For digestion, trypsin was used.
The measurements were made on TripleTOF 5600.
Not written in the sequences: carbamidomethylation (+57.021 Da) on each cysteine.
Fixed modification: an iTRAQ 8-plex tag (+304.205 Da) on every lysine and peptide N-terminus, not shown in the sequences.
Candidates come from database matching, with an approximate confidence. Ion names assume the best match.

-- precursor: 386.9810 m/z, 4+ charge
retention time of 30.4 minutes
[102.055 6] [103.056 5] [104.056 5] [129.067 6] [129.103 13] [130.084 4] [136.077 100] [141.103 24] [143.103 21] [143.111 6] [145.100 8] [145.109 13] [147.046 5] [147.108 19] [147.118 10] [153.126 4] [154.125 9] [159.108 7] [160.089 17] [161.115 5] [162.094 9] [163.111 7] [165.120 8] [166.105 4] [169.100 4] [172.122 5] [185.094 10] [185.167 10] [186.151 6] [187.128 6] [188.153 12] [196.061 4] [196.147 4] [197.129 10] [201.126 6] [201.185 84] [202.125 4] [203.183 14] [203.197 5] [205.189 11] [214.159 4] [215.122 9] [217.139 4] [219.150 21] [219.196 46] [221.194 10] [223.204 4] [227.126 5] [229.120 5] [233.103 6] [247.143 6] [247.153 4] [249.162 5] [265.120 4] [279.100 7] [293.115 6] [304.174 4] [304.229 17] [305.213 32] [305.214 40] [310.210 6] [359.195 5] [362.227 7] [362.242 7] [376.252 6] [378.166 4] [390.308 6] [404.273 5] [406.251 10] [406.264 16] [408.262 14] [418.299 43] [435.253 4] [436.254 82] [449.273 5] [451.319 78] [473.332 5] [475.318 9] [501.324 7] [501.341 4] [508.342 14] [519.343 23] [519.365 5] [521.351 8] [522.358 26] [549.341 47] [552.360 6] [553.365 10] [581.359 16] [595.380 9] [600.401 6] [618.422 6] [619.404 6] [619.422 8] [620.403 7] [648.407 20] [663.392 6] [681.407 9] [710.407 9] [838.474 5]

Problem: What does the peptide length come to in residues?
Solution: 8 residues long.

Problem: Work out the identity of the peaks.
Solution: [(451.319, "y_1"), (522.358, "y_2"), (619.404, "y_3"), (310.210, "y_3++"), (436.254, "b_1"), (549.341, "b_2"), (648.407, "b_3"), (408.262, "a_1"), (521.351, "a_2"), (620.403, "a_3"), (378.166, "VYD internal"), (136.077, "immonium Y"), (305.213, "intact tag")]

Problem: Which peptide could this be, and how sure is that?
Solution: MLVYDPAK, 98%

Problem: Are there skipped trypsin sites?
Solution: Missed sites: 0.